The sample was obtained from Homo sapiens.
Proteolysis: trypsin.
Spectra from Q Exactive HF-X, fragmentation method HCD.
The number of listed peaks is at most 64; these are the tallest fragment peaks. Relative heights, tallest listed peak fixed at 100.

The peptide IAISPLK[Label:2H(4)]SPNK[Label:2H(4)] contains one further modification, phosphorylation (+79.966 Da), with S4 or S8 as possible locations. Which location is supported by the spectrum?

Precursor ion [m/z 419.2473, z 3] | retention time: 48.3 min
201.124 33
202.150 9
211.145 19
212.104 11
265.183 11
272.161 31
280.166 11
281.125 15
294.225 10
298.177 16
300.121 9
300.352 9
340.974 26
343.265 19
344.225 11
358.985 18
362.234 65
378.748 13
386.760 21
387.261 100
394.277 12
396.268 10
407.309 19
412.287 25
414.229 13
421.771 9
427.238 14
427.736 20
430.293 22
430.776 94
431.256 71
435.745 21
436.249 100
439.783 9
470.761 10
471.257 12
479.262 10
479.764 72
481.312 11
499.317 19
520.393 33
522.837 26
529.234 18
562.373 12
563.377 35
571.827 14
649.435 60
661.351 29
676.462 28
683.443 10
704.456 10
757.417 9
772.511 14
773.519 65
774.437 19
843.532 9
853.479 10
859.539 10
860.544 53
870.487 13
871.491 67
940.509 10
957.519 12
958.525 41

Putting the modification on S8 matches y7(2+) at 436.249, y5 at 661.351 and y7 at 871.491; putting it on S4 does not. Result: site S8, IAISPLK[Label:2H(4)]S[Phospho]PNK[Label:2H(4)].

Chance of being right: 0.99
Assignments: 387.261 (y7-98(2+)); 436.249 (y7(2+)); 430.776 (y8-98(2+)); 479.764 (y8(2+)); 431.256 (y4-98); 871.491 (y7); 773.519 (y7-98); 362.234 (y3); 860.544 (y8-98); 958.525 (y8); 563.377 (y5-98); 201.124 (IS internal); 272.161 (AIS internal); 661.351 (y5); 676.462 (y6-98); 522.837 (y10-98(2+)); 427.736 (y7-17(2+)); 774.437 (y6); 343.265 (PLK[Label:2H(4)] internal); 211.145 (PL internal); 529.234 (y4); 298.177 (ISP internal); 571.827 (y10(2+)); 427.238 (y7-18(2+)); 471.257 (y8-17(2+)); 280.166 (ISP-18 internal); 265.183 (y2); 344.225 (y3-18); 212.104 (PN internal); 853.479 (y7-18); 940.509 (y8-18); 470.761 (y8-18(2+)); 757.417 (y6-17)